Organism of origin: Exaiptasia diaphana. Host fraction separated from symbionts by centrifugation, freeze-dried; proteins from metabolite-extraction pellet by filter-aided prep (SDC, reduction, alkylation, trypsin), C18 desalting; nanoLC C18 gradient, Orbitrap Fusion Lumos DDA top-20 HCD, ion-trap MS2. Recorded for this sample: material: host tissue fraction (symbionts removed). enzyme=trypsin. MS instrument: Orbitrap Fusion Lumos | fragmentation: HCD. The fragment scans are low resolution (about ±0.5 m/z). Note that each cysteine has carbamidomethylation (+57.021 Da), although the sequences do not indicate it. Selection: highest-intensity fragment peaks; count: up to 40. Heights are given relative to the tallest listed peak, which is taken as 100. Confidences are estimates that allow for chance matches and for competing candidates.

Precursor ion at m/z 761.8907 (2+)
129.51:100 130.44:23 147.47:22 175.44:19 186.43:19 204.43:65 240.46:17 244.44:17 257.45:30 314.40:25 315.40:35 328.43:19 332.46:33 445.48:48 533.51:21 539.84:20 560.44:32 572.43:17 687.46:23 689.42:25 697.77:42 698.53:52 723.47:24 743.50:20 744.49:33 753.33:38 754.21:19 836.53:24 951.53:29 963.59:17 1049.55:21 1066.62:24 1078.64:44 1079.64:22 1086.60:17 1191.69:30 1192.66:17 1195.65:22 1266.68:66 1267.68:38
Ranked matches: {"KKAEDDLYDLQGK": "99%"}
Modified residues: none
Elemental formula: C66H107N17O24
Explained intensity: 64%
Protein's organism: Exaiptasia diaphana
Neutral mass: 1521.767 Da
Order not fixed by the main ion series: G12-K13
Annotated peaks: y2 204.43 | b2 257.45 | y3-H2O 314.40 | b3 328.43 | y3 332.46 | y4 445.48 | b9++ 539.84 | y5 560.44 | b5 572.43 | b6 687.46 | y12++ 697.77 | y6 723.47 | precursor-H2O++ 753.33 | y7 836.53 | y8 951.53 | b8 963.59 | y9-NH3 1049.55 | y9 1066.62 | b9 1078.64 | b9 isotope 1079.64 | b10 1191.69 | b10 isotope 1192.66 | y10 1195.65 | y11 1266.68 | y11 isotope 1267.68